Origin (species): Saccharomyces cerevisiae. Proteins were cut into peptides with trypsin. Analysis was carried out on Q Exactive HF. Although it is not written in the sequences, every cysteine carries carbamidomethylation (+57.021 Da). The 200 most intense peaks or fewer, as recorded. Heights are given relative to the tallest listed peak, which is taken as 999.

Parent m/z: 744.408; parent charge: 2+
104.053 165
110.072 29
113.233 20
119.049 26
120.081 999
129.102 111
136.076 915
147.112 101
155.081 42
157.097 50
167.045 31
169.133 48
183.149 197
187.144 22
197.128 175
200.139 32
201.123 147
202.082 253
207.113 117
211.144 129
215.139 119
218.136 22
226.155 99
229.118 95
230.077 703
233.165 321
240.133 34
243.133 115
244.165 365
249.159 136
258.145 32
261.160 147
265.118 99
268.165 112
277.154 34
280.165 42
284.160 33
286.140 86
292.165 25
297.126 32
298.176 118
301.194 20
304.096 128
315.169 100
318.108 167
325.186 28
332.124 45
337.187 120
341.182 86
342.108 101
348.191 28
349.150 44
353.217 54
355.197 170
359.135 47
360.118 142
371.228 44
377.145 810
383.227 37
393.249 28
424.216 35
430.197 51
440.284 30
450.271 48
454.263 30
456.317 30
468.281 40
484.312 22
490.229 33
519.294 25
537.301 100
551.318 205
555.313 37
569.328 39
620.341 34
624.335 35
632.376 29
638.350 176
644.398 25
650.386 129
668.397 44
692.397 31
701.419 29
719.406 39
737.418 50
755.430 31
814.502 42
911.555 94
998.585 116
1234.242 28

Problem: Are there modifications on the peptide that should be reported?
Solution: No reportable modification.

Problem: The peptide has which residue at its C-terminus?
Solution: The residue is lysine (K).

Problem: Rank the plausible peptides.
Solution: NDFISPLGSLTVPK (confident, 99%)

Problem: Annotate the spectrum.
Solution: {"120.081": "imm F", "129.102": "y1-H2O", "147.112": "y1", "202.082": "a2", "226.155": "y2-H2O", "230.077": "b2", "240.133": "internal LGS-H2O", "244.165": "y2", "258.145": "internal LGS", "268.165": "internal PLG", "280.165": "internal ISP-H2O", "298.176": "internal ISP", "348.191": "internal FIS", "349.150": "a3", "355.197": "internal SPLG", "359.135": "b3-H2O", "360.118": "b3-NH3", "371.228": "internal LGSL", "377.145": "b3", "468.281": "internal PLGSL", "490.229": "b4", "569.328": "internal PLGSLT", "644.398": "y6", "701.419": "y7", "814.502": "y8", "911.555": "y9", "998.585": "y10"}